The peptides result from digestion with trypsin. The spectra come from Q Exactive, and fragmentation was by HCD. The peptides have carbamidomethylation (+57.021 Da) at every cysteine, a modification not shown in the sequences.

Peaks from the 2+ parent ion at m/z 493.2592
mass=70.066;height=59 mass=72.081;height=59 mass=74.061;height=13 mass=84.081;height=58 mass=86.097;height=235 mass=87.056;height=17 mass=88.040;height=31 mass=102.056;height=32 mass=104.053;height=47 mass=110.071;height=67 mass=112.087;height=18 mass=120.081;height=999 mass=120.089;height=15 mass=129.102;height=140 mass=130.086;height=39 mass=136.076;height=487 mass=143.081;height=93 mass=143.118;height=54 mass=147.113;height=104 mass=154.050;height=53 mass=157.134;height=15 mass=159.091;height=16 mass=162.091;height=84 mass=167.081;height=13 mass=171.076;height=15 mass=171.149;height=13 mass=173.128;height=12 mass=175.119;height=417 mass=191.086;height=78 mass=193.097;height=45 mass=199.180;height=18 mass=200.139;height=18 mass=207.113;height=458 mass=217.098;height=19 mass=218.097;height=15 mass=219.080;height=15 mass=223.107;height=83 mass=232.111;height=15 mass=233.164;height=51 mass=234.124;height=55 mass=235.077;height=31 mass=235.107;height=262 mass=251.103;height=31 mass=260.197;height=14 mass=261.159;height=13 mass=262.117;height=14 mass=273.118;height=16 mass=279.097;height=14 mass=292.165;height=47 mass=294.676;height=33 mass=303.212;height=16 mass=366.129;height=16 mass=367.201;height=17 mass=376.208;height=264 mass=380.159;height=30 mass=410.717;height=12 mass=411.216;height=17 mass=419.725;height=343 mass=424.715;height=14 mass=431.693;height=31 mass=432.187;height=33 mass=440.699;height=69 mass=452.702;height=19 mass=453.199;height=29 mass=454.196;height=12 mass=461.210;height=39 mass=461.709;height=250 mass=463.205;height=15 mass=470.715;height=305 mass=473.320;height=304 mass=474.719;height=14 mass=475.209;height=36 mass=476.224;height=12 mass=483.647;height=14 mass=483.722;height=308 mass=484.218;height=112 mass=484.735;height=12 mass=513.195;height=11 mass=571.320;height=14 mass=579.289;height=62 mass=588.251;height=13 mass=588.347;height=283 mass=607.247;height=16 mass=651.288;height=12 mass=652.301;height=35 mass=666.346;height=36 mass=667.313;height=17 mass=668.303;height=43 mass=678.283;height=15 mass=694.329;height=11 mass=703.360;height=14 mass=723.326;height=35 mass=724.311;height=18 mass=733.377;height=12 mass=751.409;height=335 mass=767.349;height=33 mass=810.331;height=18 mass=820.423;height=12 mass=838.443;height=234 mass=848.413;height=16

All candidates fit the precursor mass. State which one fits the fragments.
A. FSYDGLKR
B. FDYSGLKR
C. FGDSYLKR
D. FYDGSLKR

A, sequence FSYDGLKR.

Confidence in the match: 99%
Labelled peaks: 84.081 (imm K-NH3); 86.097 (imm L/I); 88.040 (imm D); 112.087 (imm R-NH3); 120.081 (imm F); 136.076 (imm Y); 175.119 (y(1)); 207.113 (a(2)); 217.098 (b(2)-H2O); 223.107 (SY-CO internal); 235.107 (b(2)); 251.103 (SY internal); 279.097 (YD internal); 294.676 (y(5)²⁺); 303.212 (y(2)); 366.129 (SYD internal); 367.201 (y(6)-H2O²⁺); 376.208 (y(6)²⁺); 380.159 (b(3)-H2O); 410.717 (y(7)-H2O²⁺); 411.216 (y(7)-NH3²⁺); 419.725 (y(7)²⁺); 473.320 (y(4)); 513.195 (b(4)); 571.320 (y(5)-NH3); 588.347 (y(5)); 751.409 (y(6)); 820.423 (y(7)-H2O); 838.443 (y(7))